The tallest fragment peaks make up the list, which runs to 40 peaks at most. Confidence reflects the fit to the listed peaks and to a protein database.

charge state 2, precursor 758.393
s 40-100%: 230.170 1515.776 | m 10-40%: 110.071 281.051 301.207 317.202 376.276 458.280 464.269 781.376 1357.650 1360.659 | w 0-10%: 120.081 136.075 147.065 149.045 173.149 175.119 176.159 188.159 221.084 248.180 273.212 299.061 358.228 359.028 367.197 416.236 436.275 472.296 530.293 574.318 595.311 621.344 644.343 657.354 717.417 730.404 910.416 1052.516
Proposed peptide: (+229.16)-SFMGEETQ(+0.98)K(+229.16)
Match confidence: confident, 98%
Modifications: a TMT 6/10/11-plex tag on the N-terminus, deamidation on Q8 and a TMT 6/10/11-plex tag on K9
Chemical formula: C60[13C]8H108N12[15N]2O22S
Calculated monoisotopic mass: 1514.7692 Da
Share of listed intensity explained: 55%
Cleavages seen: 6 of 8
Protein: SEC14-like protein 4 (Sec14l4, Q8R0F9)
Protein positions: 207-215
Species: Mus musculus
Residues whose order the peaks leave open: G4-E5, T7-Q8
Fragment annotation:
y1	376.276
y7	1052.516
b1	317.202
b2	464.269
b3	595.311
b5	781.376
b6	910.416
a2	436.275
precursor	1515.776
immonium F	120.081
whole tag	230.170

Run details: The sample derives from Mus musculus. Recorded for this sample: material: liver; mixed tmt channels: wild type and ob/ob liver. Digestion was done with trypsin. The spectra were recorded on Orbitrap Astral. Fragment m/z values are singly charged equivalents where a charge could be assigned, and as recorded otherwise.